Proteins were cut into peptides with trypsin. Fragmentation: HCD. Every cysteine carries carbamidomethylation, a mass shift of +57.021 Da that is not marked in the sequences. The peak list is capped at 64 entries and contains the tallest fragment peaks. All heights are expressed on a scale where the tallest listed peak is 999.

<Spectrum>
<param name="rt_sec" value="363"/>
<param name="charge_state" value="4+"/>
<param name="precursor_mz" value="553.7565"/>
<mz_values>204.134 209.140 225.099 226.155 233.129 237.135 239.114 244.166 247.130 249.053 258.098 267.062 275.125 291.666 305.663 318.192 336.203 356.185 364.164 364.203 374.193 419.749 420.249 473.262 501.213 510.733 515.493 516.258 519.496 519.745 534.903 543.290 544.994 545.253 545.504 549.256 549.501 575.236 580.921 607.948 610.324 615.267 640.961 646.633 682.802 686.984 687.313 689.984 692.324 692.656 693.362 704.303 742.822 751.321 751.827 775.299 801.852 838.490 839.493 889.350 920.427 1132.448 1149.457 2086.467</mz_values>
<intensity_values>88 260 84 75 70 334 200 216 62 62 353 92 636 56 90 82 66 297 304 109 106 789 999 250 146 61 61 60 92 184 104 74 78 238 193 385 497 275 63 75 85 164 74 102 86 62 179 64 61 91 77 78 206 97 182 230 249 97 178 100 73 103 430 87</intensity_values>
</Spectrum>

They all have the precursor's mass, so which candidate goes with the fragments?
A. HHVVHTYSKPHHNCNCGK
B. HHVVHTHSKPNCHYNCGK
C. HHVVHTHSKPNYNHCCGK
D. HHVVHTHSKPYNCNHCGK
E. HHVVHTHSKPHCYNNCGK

D fits best.

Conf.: 99%
Fragment annotation: {"y2": 204.134, "HS internal": 225.099, "KP internal": 226.155, "b4++": 237.135, "HT internal": 239.114, "a2": 247.130, "b2": 275.125, "b5++": 305.663, "HVV internal": 336.203, "b6++": 356.185, "y3": 364.164, "b3": 374.193, "b4": 473.262, "y12+++": 501.213, "y13+++": 534.903, "prec-H2O++++": 549.256, "prec-NH3++++": 549.501, "y9++": 575.236, "b5": 610.324, "y5": 615.267, "y16+++": 646.633, "y11++": 682.802, "y17+++": 692.324, "y17+++ isotope": 692.656, "b6-H2O": 693.362, "y12-NH3++": 742.822, "y12++": 751.321, "y6": 775.299, "y13++": 801.852, "y7": 889.350, "y9-NH3": 1132.448, "y9": 1149.457}